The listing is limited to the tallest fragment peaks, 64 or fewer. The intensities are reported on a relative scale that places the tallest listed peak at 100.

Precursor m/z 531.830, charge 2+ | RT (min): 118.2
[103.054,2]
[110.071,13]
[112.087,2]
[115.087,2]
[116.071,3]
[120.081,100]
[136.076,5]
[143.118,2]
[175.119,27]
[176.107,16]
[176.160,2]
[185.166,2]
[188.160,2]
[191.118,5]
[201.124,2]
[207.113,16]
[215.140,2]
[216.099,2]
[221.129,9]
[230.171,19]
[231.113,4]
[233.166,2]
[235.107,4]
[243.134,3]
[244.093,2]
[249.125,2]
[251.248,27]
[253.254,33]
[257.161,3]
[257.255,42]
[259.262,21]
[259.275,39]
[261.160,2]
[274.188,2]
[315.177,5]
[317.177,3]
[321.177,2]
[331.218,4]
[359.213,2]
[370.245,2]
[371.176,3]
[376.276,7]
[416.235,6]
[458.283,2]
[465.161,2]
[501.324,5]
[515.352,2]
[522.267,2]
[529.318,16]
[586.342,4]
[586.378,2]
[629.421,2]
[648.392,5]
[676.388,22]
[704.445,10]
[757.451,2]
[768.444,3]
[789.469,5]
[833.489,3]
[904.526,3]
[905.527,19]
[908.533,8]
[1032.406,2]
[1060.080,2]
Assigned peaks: 175.12: y1 +R | 274.19: y2 +V | 704.45: y6 | 359.21: b1 +(+229.16)-E | 416.24: b2 +G | 529.32: b3 +L | 676.39: b4 +F | 789.47: b5 +L | 257.16: y2-NH3 | 370.25: y3-NH3 | 331.22: a1 | 501.32: a3 | 648.39: a4 | 112.09: Imm-R-NH3 | 120.08: Imm-F | 230.17: whole tag
Peptide call: (+229.16)-EGLFLVR (prob. 0.95)
Monoisotopic mass: 1061.6436 Da
Share of listed intensity explained: 40%
Cleavages seen: 6 of 6
Observed mass: 1061.645 Da
Order not fixed by the main ion series: none

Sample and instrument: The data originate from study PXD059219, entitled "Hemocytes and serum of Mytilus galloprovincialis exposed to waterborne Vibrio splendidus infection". The sample was obtained from Mytilus galloprovincialis. The sample: run type: fraction series; material: hemocytes; tmt mix: 5 control and 5 Vibrio splendidus infected pools; fraction: high pH fraction 6. The proteins were cleaved with trypsin. The peptides were measured on LTQ Orbitrap Elite.